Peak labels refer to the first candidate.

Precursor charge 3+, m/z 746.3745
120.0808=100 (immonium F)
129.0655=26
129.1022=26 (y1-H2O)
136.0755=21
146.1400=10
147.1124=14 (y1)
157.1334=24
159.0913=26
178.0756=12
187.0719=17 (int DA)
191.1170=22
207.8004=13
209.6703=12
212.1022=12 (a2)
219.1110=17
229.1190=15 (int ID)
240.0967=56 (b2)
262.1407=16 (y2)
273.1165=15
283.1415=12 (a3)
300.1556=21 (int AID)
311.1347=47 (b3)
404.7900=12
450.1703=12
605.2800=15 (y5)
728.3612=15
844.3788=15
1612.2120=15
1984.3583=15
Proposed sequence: (-17.03)-QQAIDAVEQHGIVFIDEVDK (confidence 0.90)
PTMs: cyclisation to pyroglutamate on the N-terminus
Precursor error: +0.2 ppm
Intensity explained: 56%
Bond coverage: 5 of 19
From protein: ATP-dependent protease ATPase subunit HslU (hslU, B4F171)
Position in protein: 243-262
Measured neutral mass: 2236.102 Da
Stretches of unproven order: Q1-Q2, I4-I15, D16-V18

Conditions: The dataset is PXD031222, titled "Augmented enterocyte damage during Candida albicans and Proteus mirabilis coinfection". Species listed for the study: Candida albicans and Proteus mirabilis HI4320. Recorded for this sample: strain: HI4320; medium: KBM cell culture medium; treatment: none (unconditioned medium); time: 5 h. Protease for the digest: trypsin. Spectra from Q Exactive HF.